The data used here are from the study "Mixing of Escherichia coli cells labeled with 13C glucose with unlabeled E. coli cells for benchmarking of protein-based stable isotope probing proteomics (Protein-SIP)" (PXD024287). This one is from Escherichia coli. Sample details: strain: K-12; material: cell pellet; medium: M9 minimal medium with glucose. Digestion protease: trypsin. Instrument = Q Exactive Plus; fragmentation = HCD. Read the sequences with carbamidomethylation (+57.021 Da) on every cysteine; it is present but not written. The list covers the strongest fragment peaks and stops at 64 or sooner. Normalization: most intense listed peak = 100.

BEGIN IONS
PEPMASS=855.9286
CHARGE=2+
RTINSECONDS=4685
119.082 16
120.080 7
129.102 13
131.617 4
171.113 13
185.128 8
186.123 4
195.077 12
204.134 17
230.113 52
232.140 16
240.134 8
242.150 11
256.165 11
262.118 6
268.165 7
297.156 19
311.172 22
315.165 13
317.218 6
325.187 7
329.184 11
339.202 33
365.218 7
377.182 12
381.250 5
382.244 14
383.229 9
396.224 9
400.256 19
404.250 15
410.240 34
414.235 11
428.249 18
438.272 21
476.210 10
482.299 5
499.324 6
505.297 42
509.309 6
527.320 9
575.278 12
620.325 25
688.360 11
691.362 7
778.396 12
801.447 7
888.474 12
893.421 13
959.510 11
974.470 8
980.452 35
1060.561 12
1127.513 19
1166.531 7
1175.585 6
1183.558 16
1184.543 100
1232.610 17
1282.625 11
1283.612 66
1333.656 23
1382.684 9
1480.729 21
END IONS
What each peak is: 204.13 y2, 317.22 y3, 404.25 y4, 505.30 y5, 620.33 y6, 691.36 y7, 778.40 y8, 893.42 y9, 980.45 y10, 1127.51 y11, 1184.54 y12, 1283.61 y13, 1382.68 y14, 171.11 b2, 242.15 b3, 329.18 b4, 428.25 b5, 527.32 b6, 129.10 y1-H2O, 186.12 y2-H2O, 1166.53 y12-H2O, 311.17 b4-H2O, 410.24 b5-H2O, 509.31 b6-H2O, 400.26 a5, 499.32 a6, 256.17 int VVG, 315.17 int GASV, 120.08 immonium F
Best candidate: LGASVVGFSDSAN(deam)TSLGK
P(correct): 0.99
Formula: C73H119N19O28
Calculated monoisotopic mass: 1709.8472 Da
Mass error: -2.7 ppm
Explained intensity: 55%
Source protein: Aspartate carbamoyltransferase catalytic subunit (pyrB, P0A788)
Protein positions: 67-84
Observed mass: 1709.843 Da
Order taken from the database: L1-G2, G17-K18